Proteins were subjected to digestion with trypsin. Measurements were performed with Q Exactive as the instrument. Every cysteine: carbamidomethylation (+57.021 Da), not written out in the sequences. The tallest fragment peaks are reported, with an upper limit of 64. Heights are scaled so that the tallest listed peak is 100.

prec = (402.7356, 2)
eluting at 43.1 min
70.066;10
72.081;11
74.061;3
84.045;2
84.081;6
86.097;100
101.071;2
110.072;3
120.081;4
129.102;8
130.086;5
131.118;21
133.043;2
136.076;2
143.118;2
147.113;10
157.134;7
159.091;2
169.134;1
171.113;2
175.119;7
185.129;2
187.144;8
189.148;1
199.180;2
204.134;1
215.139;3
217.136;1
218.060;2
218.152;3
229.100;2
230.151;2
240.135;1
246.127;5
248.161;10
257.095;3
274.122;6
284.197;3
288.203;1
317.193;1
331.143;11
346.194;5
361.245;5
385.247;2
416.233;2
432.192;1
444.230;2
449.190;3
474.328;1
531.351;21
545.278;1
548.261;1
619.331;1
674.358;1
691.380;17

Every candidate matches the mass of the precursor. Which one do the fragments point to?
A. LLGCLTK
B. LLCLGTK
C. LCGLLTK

Chosen: C (LCGLLTK).

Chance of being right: 0.99
Matched peaks: 74.061 -> imm T, 84.081 -> imm K-NH3, 86.097 -> imm L/I, 129.102 -> y1-H2O, 130.086 -> y1-NH3, 133.043 -> imm C(cam), 143.118 -> GL-CO internal, 147.113 -> y1, 171.113 -> GL internal, 187.144 -> LT-CO internal, 215.139 -> LT internal, 218.060 -> CG internal, 230.151 -> y2-H2O, 246.127 -> a2, 248.161 -> y2, 274.122 -> b2, 284.197 -> GLL internal, 331.143 -> b3, 346.194 -> y6²⁺, 361.245 -> y3, 385.247 -> GLLT internal, 416.233 -> a4, 444.230 -> b4, 474.328 -> y4, 531.351 -> y5, 674.358 -> y6-NH3, 691.380 -> y6